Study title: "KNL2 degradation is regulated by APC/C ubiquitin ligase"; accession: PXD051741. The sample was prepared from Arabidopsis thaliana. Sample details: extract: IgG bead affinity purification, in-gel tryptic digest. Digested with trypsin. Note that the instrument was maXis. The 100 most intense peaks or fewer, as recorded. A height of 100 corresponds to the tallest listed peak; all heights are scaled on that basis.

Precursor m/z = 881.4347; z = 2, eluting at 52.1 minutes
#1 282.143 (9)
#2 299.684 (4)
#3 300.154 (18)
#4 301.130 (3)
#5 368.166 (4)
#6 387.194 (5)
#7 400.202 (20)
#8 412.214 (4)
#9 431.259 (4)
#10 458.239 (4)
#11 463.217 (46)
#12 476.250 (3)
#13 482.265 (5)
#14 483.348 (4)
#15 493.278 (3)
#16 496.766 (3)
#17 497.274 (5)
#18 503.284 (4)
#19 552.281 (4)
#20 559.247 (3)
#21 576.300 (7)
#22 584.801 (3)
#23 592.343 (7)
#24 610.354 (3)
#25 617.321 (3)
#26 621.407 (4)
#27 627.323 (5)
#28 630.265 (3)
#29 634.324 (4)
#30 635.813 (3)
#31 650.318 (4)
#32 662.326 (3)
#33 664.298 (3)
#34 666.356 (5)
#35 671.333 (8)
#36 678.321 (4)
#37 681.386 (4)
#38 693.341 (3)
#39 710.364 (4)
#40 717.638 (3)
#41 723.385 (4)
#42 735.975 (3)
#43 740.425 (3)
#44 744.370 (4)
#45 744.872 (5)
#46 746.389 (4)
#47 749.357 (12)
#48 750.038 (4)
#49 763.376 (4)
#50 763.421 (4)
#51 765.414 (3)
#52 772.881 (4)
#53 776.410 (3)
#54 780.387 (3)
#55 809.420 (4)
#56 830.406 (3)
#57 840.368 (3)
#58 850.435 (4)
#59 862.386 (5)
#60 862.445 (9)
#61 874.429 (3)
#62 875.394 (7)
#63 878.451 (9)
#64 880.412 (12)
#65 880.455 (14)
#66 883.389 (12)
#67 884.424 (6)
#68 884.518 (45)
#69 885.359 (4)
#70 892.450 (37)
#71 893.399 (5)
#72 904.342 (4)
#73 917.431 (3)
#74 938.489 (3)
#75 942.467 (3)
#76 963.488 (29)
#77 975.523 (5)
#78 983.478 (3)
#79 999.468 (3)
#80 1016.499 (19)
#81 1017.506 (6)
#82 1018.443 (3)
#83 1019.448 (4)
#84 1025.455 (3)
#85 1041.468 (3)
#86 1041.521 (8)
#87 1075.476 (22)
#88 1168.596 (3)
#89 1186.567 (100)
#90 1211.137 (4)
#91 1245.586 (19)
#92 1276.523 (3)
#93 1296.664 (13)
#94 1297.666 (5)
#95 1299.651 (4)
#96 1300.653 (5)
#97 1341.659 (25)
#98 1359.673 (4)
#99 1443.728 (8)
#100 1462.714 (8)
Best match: (ac)-ASVYIPVQNSEEEVR
Confidence: 90%
Mods: acetylation on the N-terminus
Theoretical neutral mass: 1760.8581 Da
Intensity explained: 26%
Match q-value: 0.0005
Neutral mass: 1760.855 Da
Residues whose order the peaks leave open: A1-V3, P6-Q8, N9-R15
Matched peaks:
| m/z | ion |
|---|---|
| 282.143 | b3-H2O |
| 300.154 | b3 |
| 463.217 | b4 |
| 576.300 | b5 |
| 772.881 | y13-NH3²⁺ |
| 862.386 | y7 |
| 1186.567 | y10 |
| 1299.651 | y11 |
| 1300.653 | y11 M+1 |
| 1462.714 | y12 |